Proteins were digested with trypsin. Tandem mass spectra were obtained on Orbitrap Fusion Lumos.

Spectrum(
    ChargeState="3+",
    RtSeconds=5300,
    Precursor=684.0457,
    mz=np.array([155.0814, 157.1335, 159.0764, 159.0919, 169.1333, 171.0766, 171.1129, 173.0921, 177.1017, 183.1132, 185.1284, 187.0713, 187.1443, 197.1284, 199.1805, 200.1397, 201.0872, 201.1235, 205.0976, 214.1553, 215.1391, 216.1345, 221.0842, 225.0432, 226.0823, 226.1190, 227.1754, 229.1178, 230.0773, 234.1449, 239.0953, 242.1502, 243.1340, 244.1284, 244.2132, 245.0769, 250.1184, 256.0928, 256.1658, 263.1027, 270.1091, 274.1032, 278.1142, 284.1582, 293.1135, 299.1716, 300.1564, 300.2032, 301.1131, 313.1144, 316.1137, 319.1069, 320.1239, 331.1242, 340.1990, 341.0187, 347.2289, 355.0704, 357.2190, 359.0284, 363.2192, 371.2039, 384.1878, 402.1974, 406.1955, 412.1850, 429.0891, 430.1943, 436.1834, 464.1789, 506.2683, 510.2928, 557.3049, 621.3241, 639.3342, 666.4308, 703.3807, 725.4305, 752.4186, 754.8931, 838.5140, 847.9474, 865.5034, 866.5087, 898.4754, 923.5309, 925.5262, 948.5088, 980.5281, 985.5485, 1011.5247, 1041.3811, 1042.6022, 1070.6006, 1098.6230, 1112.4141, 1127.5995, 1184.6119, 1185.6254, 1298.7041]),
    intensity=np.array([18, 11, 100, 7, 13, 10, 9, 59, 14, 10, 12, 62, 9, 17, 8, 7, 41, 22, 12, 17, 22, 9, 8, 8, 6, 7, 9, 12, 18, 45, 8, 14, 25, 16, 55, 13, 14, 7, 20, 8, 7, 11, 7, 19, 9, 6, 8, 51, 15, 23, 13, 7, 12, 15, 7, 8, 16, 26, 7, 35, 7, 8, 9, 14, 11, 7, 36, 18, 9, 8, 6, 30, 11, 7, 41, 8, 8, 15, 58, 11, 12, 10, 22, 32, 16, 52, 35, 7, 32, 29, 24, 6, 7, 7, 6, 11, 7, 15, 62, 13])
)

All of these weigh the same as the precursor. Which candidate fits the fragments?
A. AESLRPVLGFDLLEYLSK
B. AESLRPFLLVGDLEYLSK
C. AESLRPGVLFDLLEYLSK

Answer: A
b and y ions matched to peaks: 17 for A, 9 for B and 15 for C.

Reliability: very high, 99%
Fragment matches:
1185.6254	b11
173.0921	a2
752.4186	y6
923.5309	b9
234.1449	y2
639.3342	y5
201.0872	b2
925.5262	y16^2
866.5087	b8
980.5281	y8
510.2928	y4
865.5034	y7
347.2289	y3
1184.6119	y10
1298.7041	b12
838.5140	a8
320.1239	int GFD
406.1955	int LEY
557.3049	b5
216.1345	y2-18
270.1091	b3-18
621.3241	y5-18
1070.6006	b10
1042.6022	a10
1127.5995	y9